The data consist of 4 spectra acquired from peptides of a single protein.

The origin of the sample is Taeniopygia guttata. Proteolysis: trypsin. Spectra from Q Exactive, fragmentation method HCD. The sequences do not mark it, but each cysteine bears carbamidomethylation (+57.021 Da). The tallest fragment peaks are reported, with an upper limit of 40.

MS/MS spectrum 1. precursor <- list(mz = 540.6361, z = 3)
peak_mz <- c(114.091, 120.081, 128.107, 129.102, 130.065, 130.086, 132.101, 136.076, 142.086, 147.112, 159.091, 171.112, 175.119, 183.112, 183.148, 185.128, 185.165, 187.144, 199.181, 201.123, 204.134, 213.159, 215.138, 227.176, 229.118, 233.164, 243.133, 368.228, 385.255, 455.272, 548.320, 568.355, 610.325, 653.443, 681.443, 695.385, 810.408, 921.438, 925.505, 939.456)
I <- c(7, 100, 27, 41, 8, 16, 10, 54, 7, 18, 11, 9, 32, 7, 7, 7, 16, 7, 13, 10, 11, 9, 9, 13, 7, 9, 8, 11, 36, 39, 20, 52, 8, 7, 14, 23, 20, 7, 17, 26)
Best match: RIGQLLEDFYPIR
Match confidence: 0.99
Annotation: 120.081 = immonium F | 136.076 = immonium Y | 171.112 = internal IG | 175.119 = y1 | 199.181 = internal LL-CO | 215.138 = internal LE-CO | 227.176 = internal LL | 243.133 = internal LE | 368.228 = y3-NH3 | 385.255 = y3 | 455.272 = b4 | 548.320 = y4 | 568.355 = b5 | 653.443 = a6 | 681.443 = b6 | 695.385 = y5 | 810.408 = y6 | 921.438 = y7-H2O | 925.505 = b8 | 939.456 = y7

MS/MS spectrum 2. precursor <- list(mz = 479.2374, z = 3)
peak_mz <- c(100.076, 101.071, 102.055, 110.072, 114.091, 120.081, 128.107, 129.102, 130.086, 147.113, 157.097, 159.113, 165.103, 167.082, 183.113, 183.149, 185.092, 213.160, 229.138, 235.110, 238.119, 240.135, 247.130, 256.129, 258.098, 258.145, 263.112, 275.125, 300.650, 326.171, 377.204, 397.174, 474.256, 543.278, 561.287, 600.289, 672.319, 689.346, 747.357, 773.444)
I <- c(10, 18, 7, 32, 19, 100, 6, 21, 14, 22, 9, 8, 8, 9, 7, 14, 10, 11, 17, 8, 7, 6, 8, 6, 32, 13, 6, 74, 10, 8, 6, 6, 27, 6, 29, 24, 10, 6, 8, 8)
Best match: HHPLDFQSPTEK
Match confidence: 0.99
Annotation: 101.071 = immonium Q | 102.055 = immonium E | 110.072 = immonium H | 120.081 = immonium F | 129.102 = y1-H2O | 130.086 = y1-NH3 | 147.113 = y1 | 157.097 = internal SP-CO | 167.082 = internal SP-H2O | 185.092 = internal SP | 247.130 = a2 | 258.145 = y2-H2O | 275.125 = b2 | 300.650 = b5^2 | 326.171 = internal PLD | 377.204 = y3 | 474.256 = y4 | 543.278 = y5-H2O | 561.287 = y5 | 600.289 = b5 | 672.319 = y6-NH3 | 689.346 = y6 | 747.357 = b6

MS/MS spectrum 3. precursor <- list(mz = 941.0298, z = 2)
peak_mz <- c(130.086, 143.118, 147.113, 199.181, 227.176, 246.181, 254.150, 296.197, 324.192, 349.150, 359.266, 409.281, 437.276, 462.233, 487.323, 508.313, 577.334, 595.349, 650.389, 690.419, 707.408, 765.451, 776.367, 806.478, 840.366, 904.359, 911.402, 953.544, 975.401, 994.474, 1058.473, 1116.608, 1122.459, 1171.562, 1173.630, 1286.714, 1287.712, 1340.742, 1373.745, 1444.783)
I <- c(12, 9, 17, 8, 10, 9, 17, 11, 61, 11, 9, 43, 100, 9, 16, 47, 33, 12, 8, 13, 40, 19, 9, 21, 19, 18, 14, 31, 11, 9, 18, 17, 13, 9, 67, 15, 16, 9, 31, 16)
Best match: [Gln->pyro-Glu]-QVLLASLGYFVGYQLVK
Match confidence: 0.99
Annotation: 130.086 = y1-NH3 | 147.113 = y1 | 199.181 = internal LL-CO | 227.176 = internal LL | 246.181 = y2 | 296.197 = a3 | 324.192 = b3 | 349.150 = internal GYQ | 359.266 = y3 | 409.281 = a4 | 437.276 = b4 | 462.233 = internal GYQL | 487.323 = y4 | 508.313 = b5 | 577.334 = b6-H2O | 595.349 = b6 | 650.389 = y5 | 690.419 = b7-H2O | 707.408 = y6 | 765.451 = b8 | 806.478 = y7 | 953.544 = y8 | 1116.608 = y9 | 1173.630 = y10 | 1286.714 = y11 | 1287.712 = y11 iso1 | 1373.745 = y12 | 1444.783 = y13

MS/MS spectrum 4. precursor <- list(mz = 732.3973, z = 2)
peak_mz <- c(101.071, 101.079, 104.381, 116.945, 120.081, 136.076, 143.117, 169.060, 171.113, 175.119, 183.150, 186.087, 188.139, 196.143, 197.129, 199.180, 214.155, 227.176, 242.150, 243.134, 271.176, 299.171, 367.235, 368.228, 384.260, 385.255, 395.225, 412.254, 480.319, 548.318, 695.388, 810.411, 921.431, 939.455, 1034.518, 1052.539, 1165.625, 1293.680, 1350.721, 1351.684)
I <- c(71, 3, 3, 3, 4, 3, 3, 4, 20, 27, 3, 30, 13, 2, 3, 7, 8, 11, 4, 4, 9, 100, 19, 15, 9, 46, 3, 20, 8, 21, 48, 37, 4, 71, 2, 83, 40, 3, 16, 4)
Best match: IGQLLEDFYPIR
Match confidence: 0.99
Annotation: 101.071 = immonium Q | 120.081 = immonium F | 136.076 = immonium Y | 143.117 = a2 | 171.113 = b2 | 175.119 = y1 | 186.087 = internal GQ | 199.180 = internal LL-CO | 214.155 = internal QL-CO | 227.176 = internal LL | 242.150 = internal QL | 243.134 = internal LE | 271.176 = a3 | 299.171 = b3 | 368.228 = y3-NH3 | 384.260 = a4 | 385.255 = y3 | 395.225 = b4-NH3 | 412.254 = b4 | 548.318 = y4 | 695.388 = y5 | 810.411 = y6 | 939.455 = y7 | 1052.539 = y8 | 1165.625 = y9 | 1293.680 = y10

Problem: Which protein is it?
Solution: NADH dehydrogenase [ubiquinone] 1 subunit C2 (NDUFC2, B5FXS8).

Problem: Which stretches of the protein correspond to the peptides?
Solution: QVLLASLGYFVGYQLVK (51-67), HHPLDFQSPTEK (86-97), RIGQLLEDFYPIR (99-111), IGQLLEDFYPIR (100-111).

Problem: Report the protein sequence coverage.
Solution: 42 of 111 amino acid residues (38%).